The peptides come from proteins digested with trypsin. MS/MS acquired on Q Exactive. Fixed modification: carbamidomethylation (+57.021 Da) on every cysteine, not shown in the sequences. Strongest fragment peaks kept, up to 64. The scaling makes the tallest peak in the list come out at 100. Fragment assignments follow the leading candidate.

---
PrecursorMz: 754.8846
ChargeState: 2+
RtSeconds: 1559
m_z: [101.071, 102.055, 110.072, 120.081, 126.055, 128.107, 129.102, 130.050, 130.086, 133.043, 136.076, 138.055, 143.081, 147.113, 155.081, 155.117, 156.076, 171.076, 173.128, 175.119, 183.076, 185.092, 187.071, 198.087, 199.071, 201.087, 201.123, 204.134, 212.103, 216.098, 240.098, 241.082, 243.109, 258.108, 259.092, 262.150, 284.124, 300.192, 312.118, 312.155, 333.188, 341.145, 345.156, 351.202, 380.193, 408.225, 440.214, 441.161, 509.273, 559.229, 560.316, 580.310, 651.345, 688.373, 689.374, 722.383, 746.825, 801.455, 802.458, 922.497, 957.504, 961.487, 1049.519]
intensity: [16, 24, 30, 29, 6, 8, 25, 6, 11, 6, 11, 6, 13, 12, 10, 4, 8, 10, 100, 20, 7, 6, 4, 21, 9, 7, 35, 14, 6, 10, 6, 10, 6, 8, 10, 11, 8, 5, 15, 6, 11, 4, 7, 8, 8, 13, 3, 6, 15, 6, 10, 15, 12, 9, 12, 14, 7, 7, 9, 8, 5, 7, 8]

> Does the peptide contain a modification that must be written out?
No reportable modification.

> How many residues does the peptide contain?
16 residues long.

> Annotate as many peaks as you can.
147.113 is y(1)+; 204.134 is y(2)+; 351.202 is y(3)+; 408.225 is y(4)+; 509.273 is y(5)+; 580.310 is y(6)+; 651.345 is y(7)+; 722.383 is y(8)+; 922.497 is y(10)+; 201.123 is b(2)+; 129.102 is y(1)-H2O+; 130.086 is y(1)-NH3+; 312.155 is b(3)-H2O+; 440.214 is b(5)-H2O+; 173.128 is a(2)+; 240.098 is int. EGA-H2O; 258.108 is int. EGA; 102.055 is immonium E; 120.081 is immonium F

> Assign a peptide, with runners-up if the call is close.
TVEGAESIAAATGFGK (prob. 99%)

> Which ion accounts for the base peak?
The ion at m/z 173.128 is a(2)+, corresponding to the first 2 residues (TV), charge 1+, minus CO.

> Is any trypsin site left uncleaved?
Missed cleavages: none.

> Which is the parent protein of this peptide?
Gamma-synuclein (SNCA, A0A3Q2HXE8), residues 81 to 96.

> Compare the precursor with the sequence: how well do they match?
From the calculated m/z, 754.8832, an error of +1.9 ppm follows.